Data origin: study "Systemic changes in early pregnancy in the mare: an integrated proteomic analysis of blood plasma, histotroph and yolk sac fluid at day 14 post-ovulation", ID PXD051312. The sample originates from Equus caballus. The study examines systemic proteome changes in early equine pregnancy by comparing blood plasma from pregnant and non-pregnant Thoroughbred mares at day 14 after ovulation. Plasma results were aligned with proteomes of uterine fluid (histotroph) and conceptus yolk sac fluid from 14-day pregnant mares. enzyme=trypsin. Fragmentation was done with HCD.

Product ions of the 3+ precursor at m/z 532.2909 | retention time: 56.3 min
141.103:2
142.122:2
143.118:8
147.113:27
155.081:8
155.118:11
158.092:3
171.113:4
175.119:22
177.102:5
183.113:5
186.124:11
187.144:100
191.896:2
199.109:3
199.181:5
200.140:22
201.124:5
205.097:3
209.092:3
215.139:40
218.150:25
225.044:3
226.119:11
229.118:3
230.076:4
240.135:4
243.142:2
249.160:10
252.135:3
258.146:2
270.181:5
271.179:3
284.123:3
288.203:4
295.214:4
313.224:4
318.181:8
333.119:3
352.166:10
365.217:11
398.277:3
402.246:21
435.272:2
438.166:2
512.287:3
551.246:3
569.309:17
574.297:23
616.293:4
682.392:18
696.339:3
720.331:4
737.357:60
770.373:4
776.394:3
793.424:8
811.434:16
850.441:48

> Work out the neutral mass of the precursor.
Evaluating 3 × (m/z − 1.00728) gives 1593.851 Da.

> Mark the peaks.
* 147.11 = y1+
* 218.15 = y2+
* 365.22 = y3+
* 183.11 = y3++
* 512.29 = y4+
* 569.31 = y5+
* 682.39 = y6+
* 811.43 = y7+
* 200.14 = b2+
* 313.22 = b3+
* 201.12 = y2-NH3+
* 793.42 = y7-H2O+
* 295.21 = b3-H2O+
* 318.18 = int(LGF)
* 352.17 = int(GFF)

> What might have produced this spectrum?
  AKLDNNKELGFFAK (near certain, 99%)